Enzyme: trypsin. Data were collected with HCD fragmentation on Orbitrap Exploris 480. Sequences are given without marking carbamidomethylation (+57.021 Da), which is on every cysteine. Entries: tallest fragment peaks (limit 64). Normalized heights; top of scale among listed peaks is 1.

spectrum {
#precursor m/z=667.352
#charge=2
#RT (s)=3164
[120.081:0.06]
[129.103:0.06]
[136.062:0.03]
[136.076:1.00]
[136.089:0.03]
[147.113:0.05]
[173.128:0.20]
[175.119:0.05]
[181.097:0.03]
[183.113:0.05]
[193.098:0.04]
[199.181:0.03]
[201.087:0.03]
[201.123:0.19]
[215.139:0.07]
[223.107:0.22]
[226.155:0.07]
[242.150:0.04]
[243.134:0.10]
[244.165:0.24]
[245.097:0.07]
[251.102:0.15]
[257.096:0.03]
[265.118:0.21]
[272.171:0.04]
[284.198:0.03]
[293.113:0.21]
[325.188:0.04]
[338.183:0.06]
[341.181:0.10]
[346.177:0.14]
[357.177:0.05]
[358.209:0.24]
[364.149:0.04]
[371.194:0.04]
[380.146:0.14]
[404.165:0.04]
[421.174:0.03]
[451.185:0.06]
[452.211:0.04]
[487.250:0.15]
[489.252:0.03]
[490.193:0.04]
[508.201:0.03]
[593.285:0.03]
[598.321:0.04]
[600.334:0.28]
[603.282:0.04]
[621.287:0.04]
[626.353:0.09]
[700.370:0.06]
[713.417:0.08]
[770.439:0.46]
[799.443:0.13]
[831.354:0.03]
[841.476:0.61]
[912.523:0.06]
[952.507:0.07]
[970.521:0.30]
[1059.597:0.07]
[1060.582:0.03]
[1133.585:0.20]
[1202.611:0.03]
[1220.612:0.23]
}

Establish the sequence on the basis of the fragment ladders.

Neutral precursor mass: 1332.689 Da, from m/z 667.352 at charge 2+.

y-ion series, C-terminus onward, starting at 19.018 (water plus a proton):
y1 147.113: +128.095 = K
y2 244.165: +97.052 = P
y3 358.209: +114.044 = N
y4 487.250: +129.041 = E
y5 600.334: +113.084 = L/I
y6 713.417: +113.083 = L/I
y7 770.439: +57.022 = G
y8 841.476: +71.037 = A
y9 970.521: +129.045 = E
y10 1133.585: +163.064 = Y
y11 1220.612: +87.027 = S
The gap from the last y ion to the whole peptide (MH+) is 113.08, which corresponds to L/I

The b series goes from the N-terminus, and its starting value is a proton (1.007):
b2 201.123: +200.116 = possibly L/I + S, or T + V
b(n) 621.287: +420.164 = unidentified residues

Peptide matched to the spectrum: ISYEAGILENPK, computed mass 1332.693 Da. Telling L from I takes more than these masses.

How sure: confident, 99%
Marked peaks: 129.103 y1-H2O, 136.076 imm Y, 147.113 y1, 173.128 a2, 183.113 b2-H2O, 201.087 internal-EA, 201.123 b2, 215.139 internal-LE-CO, 223.107 internal-SY-CO, 226.155 y2-H2O, 242.150 internal-AGI, 243.134 internal-LE, 244.165 y2, 251.102 internal-SY, 265.118 internal-YE-CO, 284.198 internal-GIL, 293.113 internal-YE, 341.181 y3-NH3, 346.177 b3-H2O, 357.177 internal-LEN, 358.209 y3, 364.149 internal-YEA, 371.194 internal-EAGI, 380.146 internal-SYE, 421.174 internal-YEAG, 451.185 internal-SYEA, 487.250 y4, 600.334 y5, 603.282 b6-H2O, 621.287 b6, 713.417 y6, 770.439 y7, 841.476 y8, 952.507 y9-H2O, 970.521 y9, 1133.585 y10, 1202.611 y11-H2O, 1220.612 y11